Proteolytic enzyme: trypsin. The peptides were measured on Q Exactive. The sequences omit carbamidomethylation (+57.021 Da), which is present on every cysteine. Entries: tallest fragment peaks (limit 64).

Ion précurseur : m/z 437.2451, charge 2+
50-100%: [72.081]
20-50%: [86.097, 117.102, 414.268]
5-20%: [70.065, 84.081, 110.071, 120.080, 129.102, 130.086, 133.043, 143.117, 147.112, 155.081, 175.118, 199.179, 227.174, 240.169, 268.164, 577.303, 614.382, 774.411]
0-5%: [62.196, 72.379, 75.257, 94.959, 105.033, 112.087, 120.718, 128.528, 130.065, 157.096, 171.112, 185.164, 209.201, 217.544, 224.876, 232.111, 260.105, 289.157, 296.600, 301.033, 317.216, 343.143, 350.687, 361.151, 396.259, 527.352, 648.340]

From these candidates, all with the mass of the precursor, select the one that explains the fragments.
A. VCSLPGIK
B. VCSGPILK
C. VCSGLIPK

VCSLPGIK, option A.

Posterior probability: 0.99
Labelled peaks: 70.07 (immonium P), 72.08 (immonium V), 84.08 (immonium K-NH3), 86.10 (immonium L/I), 129.10 (y1-H2O), 130.09 (y1-NH3), 133.04 (immonium C(cam)), 143.12 (int(GI-CO)), 147.11 (y1), 155.08 (int(PG)), 171.11 (int(GI)), 232.11 (a2), 260.11 (b2), 268.16 (int(LPG)), 317.22 (y3), 343.14 (int(CSL-H2O)), 361.15 (int(CSL)), 396.26 (y4-H2O), 414.27 (y4), 527.35 (y5), 614.38 (y6), 774.41 (y7)